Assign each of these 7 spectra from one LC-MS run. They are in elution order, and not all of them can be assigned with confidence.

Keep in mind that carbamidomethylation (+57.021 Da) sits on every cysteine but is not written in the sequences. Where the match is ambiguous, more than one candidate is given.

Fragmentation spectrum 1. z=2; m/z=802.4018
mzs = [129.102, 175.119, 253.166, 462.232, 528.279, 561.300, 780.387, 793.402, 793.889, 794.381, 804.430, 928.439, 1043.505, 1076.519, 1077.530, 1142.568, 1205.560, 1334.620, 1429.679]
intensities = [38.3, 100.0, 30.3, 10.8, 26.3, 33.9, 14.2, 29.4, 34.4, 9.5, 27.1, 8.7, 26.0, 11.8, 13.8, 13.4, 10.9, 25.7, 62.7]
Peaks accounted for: y1 (175.119) | b2-17 (253.166) | y4 (462.232) | b4 (528.279) | y5 (561.300) | prec-18^2 (793.402) | prec-17^2 (793.889) | b9 (1043.505) | y10 (1076.519) | y10 13C (1077.530) | b10 (1142.568) | y11 (1205.560) | y12 (1334.620) | b13 (1429.679)
Candidates, best first:
1. IREEGTDLEVTAN[+0.9840]R	90%
Calculated monoisotopic mass: 1602.7849 Da | Mass error: +2.6 ppm | Cleavages seen: 6 of 13 | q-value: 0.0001

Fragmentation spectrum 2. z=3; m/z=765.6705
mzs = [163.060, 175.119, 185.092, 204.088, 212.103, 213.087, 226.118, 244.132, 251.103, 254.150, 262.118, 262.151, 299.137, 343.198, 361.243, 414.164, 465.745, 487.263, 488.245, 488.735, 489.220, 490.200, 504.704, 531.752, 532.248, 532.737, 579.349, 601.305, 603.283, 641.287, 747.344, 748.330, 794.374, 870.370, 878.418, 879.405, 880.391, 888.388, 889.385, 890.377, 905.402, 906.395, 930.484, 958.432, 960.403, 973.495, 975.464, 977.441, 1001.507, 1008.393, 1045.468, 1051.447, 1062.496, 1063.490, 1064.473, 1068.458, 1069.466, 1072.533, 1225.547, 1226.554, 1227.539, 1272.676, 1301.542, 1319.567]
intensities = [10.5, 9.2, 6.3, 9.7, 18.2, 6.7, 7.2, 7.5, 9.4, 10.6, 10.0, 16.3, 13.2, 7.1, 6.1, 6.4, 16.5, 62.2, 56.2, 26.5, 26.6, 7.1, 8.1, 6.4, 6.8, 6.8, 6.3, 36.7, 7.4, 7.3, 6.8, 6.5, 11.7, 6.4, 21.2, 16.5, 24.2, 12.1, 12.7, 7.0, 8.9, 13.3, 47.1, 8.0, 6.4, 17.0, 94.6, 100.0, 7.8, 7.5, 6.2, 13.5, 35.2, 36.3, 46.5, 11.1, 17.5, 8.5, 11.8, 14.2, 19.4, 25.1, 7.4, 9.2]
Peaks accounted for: y1 (175.119) | int(SP) (185.092) | int(PN) (212.103) | int(PQ) (226.118) | y4^2 (244.132) | int(YS) (251.103) | b2 (262.118) | y2 (262.151) | int(SPN) (299.137) | int(YYS) (414.164) | y4 (487.263) | y9^2 (531.752) | y5 (601.305) | y6-17 (747.344) | b6 (748.330) | y7 (878.418) | b8-18 (888.388) | b8-18 13C (889.385) | b8 (906.395) | y8-17 (958.432) | y8 (975.464) | y9-17 (1045.468) | b9-18 (1051.447) | y9 (1062.496) | b9 (1069.466) | b11-18 (1301.542) | b11 (1319.567)
Candidates, best first:
1. FNKNN[+0.9840]EGTYYSPNYNPQSR picked at isotope +1	65%
2. FNKN[+0.9840]NEGTYYSPN[+0.9840]YNPQSR	10%
3. FNKNN[+0.9840]EGTYYSPN[+0.9840]YNPQSR	10%

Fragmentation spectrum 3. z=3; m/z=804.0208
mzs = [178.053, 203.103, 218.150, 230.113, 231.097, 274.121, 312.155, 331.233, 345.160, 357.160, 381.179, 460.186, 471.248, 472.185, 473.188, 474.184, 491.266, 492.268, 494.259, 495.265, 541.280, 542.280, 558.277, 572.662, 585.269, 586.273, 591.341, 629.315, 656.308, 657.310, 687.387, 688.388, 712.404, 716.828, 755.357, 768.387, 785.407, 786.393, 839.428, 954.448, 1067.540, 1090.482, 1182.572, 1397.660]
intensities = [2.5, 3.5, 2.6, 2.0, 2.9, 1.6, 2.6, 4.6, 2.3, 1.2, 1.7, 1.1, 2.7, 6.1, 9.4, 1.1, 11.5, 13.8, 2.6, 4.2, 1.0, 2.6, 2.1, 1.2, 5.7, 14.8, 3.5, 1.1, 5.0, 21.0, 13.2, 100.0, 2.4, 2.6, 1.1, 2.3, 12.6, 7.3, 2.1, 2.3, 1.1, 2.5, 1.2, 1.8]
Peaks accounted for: b2 (230.113) | y11^2 (656.308) | y6 (768.387) | y7 (839.428) | y8 (954.448) | y9 (1067.540) | y18^2 (1090.482) | y10 (1182.572)
Candidates, best first:
1. TQFNNNEYSQ[+0.9840]DLDAYNTKDK picked at isotope +1	50%
2. TQ[+0.9840]FNNNEYSQDLDAYNTKDK picked at isotope +1	30%

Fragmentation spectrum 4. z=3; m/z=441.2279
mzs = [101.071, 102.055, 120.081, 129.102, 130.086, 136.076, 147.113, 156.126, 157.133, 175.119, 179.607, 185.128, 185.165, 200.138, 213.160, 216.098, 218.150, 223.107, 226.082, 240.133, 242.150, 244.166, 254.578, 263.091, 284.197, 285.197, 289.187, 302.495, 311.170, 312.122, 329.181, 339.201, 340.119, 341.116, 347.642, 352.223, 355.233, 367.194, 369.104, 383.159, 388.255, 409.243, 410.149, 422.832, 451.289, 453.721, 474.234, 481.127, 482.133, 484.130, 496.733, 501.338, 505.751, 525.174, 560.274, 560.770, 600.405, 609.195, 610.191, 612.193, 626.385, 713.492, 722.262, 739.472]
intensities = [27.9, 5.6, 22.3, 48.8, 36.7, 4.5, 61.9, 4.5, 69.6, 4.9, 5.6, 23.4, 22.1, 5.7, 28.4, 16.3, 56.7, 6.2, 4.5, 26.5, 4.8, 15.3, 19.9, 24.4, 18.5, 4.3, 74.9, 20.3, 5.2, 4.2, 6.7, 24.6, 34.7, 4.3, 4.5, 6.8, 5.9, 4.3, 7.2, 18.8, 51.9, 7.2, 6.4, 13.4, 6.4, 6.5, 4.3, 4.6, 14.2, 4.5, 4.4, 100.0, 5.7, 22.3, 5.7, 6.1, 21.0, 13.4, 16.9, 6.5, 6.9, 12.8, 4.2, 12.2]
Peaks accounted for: imm Q (101.071) | y1-18 (129.102) | y1-17 (130.086) | y1 (147.113) | a2 (157.133) | b2 (185.128) | int(LV-28) (185.165) | y2-18 (200.138) | int(LV) (213.160) | y2 (218.150) | int(LQ) (242.150) | int(LVA) (284.197) | y3 (289.187) | int(LVAA) (355.233) | y4 (388.255) | b4 (481.127) | y9-17^2 (496.733) | y5 (501.338) | y10-18^2 (560.274) | y10-18^2 13C (560.770) | y6 (600.405) | y7 (713.492) | b6 (722.262)
Candidates, best first:
1. ALQDQLVLVAAK plus an iron(III) ion in place of three protons (+52.911 Da), site not determined	90%

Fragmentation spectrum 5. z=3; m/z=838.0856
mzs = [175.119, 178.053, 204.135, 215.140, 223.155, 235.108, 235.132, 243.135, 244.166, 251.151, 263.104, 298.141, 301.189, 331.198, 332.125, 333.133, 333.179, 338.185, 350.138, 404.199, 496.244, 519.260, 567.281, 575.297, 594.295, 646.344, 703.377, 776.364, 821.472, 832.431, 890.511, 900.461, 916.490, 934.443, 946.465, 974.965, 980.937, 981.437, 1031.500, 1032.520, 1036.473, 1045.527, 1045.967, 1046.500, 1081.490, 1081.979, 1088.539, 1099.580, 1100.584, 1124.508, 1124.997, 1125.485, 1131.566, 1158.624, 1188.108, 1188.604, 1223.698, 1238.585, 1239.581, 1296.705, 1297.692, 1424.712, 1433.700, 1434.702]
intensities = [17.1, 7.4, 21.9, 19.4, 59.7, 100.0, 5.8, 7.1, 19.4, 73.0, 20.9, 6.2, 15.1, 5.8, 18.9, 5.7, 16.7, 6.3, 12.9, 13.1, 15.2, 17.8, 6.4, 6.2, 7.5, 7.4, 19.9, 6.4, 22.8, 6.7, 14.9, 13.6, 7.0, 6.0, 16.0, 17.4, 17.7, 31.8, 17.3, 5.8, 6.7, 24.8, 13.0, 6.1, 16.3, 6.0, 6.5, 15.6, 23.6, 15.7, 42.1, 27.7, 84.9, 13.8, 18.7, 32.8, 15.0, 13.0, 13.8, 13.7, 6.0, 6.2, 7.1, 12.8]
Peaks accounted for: a2 (223.155) | b2 (251.151) | int(YGE-18) (332.125) | y3 (333.179) | b3 (338.185) | int(YGE) (350.138) | y4 (496.244) | y5 (567.281) | y17^2 (974.965) | y18^2 (1031.500) | y20^2 (1131.566) | y21^2 (1188.108) | y21^2 13C (1188.604)
Candidates, best first:
1. HLSLLTTLSNRVCSQ[+0.9840]YAAYGEK	55%
2. HLSLLTTLSN[+0.9840]RVCSQYAAYGEK	30%

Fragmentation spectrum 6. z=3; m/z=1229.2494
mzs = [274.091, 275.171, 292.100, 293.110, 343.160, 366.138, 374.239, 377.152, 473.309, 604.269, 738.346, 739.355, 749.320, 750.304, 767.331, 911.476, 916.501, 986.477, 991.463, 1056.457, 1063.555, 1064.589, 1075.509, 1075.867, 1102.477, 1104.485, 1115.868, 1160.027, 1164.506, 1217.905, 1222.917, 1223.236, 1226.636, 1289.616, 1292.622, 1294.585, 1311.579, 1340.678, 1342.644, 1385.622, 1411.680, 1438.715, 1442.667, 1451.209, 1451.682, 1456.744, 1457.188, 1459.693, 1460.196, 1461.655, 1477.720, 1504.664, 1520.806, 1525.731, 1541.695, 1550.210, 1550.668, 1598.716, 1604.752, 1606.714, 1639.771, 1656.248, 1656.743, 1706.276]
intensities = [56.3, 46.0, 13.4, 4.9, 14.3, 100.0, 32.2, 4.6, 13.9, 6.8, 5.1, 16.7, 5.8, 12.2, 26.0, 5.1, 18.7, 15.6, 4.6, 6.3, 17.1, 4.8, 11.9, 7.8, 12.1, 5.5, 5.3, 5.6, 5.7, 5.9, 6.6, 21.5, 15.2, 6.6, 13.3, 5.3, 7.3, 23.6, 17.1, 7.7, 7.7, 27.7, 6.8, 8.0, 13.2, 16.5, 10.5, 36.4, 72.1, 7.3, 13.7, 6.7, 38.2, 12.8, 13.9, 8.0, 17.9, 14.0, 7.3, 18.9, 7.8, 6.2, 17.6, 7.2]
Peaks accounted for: y3 (275.171) | b3 (343.160) | y4 (374.239) | y5 (473.309) | b5 (604.269) | b6-18 (749.320) | b6-17 (750.304) | b6 (767.331) | y10 (916.501) | b20-17^2 (1164.506) | prec-18^3 (1222.917) | prec-17^3 (1223.236) | y12 (1226.636) | b22^2 (1311.579) | y13 (1340.678) | y25^2 (1342.644) | y27^2 (1459.693) | y27^2 13C (1460.196) | b13 (1504.664) | b28^2 (1606.714) | b29^2 (1656.248) | b29^2 13C (1656.743)
Candidates, best first:
1. N[+0.9840]VQFNYPHTSVTDVTQNNFHNYFGGSEIVVAGK picked at isotope +1	45%
2. NVQ[+0.9840]FNYPHTSVTDVTQ[+0.9840]NNFHNYFGGSEIVVAGK	10%
3. N[+0.9840]VQFNYPHTSVTDVTQ[+0.9840]NNFHNYFGGSEIVVAGK	10%
4. NVQ[+0.9840]FNYPHTSVTDVTQN[+0.9840]NFHNYFGGSEIVVAGK	5%

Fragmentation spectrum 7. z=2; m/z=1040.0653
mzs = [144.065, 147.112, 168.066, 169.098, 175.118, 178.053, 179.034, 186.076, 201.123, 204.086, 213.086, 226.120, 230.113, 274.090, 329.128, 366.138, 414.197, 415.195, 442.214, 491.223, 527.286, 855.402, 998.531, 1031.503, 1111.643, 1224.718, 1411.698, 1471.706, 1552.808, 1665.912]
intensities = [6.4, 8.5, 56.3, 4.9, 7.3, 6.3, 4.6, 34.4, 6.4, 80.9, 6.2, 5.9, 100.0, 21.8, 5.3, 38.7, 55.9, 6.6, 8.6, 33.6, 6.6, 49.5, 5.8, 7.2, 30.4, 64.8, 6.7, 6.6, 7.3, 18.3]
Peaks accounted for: int(PA) (169.098) | b2 (201.123) | y2-17 (213.086) | y2 (230.113) | int(PAC) (329.128) | y4 (414.197) | int(IPAC) (442.214) | y5 (527.286) | y8 (855.402) | b11 (1111.643) | b12 (1224.718) | b16 (1665.912)
Candidates, best first:
1. LSSPAVITDKVIPACLPSPN	90%
Calculated monoisotopic mass: 2078.1082 Da | Mass error: +3.8 ppm | Cleavages seen: 6 of 19 | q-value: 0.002

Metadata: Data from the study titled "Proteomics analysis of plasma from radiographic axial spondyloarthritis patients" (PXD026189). The specimen is from Homo sapiens. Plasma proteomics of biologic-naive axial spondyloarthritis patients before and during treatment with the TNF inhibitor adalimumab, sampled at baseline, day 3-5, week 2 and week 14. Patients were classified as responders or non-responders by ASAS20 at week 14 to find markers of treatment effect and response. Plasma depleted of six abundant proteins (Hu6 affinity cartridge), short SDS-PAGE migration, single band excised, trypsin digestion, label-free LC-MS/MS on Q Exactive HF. Sample conditions: material: depleted plasma; time: baseline; treatment: none (pre-treatment); clinical group: axial spondyloarthritis, responder. Peptides were generated by digestion with trypsin. MS/MS acquired on Q Exactive HF.